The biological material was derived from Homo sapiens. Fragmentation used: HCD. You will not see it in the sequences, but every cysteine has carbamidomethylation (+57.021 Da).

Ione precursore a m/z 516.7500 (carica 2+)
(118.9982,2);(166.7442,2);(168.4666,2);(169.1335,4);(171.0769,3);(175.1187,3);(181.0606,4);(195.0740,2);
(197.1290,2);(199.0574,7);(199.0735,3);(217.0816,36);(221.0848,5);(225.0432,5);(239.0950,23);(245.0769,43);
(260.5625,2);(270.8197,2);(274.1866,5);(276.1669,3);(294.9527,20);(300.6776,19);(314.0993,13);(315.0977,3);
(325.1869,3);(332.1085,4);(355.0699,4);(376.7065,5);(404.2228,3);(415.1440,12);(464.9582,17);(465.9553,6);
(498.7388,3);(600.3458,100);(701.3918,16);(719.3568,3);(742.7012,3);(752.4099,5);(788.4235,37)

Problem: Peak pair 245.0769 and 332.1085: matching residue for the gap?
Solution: The gap equals 87.0316 and corresponds to serine (S), which has a residue mass of 87.0320.

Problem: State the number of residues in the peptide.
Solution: It contains 9 residues.

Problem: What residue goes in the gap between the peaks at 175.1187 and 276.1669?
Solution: The gap is 101.0482, which matches threonine (T), residue mass 101.0477.

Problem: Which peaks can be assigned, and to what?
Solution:
mz,ion
175.1187,y1
276.1669,y2
404.2228,y3
600.3458,y5
300.6776,y5(2+)
701.3918,y6
788.4235,y7
245.0769,b2
332.1085,b3
314.0993,b3-H2O
415.1440,b4-H2O
217.0816,a2
169.1335,internal PV-CO
197.1290,internal PV
325.1869,internal PVQ

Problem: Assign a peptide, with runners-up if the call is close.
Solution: DESTPVQTR 99%

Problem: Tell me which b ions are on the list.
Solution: b2 and b3.